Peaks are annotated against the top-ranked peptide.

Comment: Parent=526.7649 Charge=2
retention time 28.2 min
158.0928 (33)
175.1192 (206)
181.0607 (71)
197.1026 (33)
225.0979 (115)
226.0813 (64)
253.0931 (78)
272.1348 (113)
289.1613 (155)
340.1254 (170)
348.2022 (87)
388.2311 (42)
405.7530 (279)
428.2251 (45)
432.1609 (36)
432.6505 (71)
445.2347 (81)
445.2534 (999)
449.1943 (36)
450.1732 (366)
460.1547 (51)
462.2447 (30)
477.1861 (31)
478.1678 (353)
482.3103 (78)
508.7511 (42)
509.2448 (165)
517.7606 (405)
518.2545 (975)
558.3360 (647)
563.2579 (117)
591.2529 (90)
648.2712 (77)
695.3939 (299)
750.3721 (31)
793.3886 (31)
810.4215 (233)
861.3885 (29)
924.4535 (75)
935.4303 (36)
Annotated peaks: {"y1-NH3": 158.0928, "y1": 175.1192, "b2-H2O": 225.0979, "b2-NH3": 226.0813, "internal DH": 253.0931, "y2-NH3": 272.1348, "y2": 289.1613, "b3-H2O": 340.1254, "y6++": 348.2022, "y3": 388.2311, "y4-NH3": 428.2251, "y4": 445.2534, "b4-H2O": 477.1861, "b4-NH3": 478.1678, "p-H2O++": 517.7606, "p-NH3++": 518.2545, "y5": 558.3360, "b5-NH3": 591.2529, "b6-NH3": 648.2712, "y6": 695.3939, "y7-NH3": 793.3886, "y7": 810.4215, "b8-NH3": 861.3885}
Best match: QNDHLGVNR (high)
Modifications: none | Elemental formula: C42H69N17O15 | Theoretical neutral mass: 1051.5159 Da | Matched intensity: 77% | Bond coverage: 7 of 8 | Neutral mass: 1051.515 Da | Residues the ladder does not order: Q1-N2

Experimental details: Taxon: Arabidopsis thaliana. The proteins underwent trypsin digestion.